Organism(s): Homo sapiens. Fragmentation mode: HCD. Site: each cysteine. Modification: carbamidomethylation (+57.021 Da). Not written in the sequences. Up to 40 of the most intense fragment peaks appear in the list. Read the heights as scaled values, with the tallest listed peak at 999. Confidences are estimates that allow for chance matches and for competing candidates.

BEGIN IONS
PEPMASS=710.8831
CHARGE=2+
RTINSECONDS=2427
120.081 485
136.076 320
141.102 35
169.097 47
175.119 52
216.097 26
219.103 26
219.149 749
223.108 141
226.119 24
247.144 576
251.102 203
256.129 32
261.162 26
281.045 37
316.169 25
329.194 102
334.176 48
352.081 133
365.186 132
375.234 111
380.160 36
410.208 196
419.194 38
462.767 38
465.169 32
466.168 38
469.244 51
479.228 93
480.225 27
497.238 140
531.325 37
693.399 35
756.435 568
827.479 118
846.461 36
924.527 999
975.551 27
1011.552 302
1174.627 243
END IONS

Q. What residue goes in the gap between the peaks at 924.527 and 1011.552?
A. gap=87.025; residue=serine (S); residue mass=87.032

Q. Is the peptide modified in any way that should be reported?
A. No, none.

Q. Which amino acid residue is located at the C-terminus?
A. R, arginine.

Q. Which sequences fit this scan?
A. FVYSPAPQGVTVR, 0.99

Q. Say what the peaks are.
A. [(120.081, "imm. F"), (136.076, "imm. Y"), (141.102, "int PA-CO"), (169.097, "int PA"), (175.119, "y1"), (219.149, "a2"), (223.108, "int YS-CO"), (226.119, "int PQ"), (247.144, "b2"), (251.102, "int YS"), (256.129, "int SPA"), (375.234, "y3"), (410.208, "b3"), (419.194, "int YSPA"), (462.767, "y9++"), (469.244, "a4"), (479.228, "b4-H2O"), (497.238, "b4"), (531.325, "y5"), (756.435, "y7"), (827.479, "y8"), (924.527, "y9"), (1011.552, "y10"), (1174.627, "y11")]

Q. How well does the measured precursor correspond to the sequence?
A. Theoretical m/z = 710.8828, thus error = +0.4 ppm.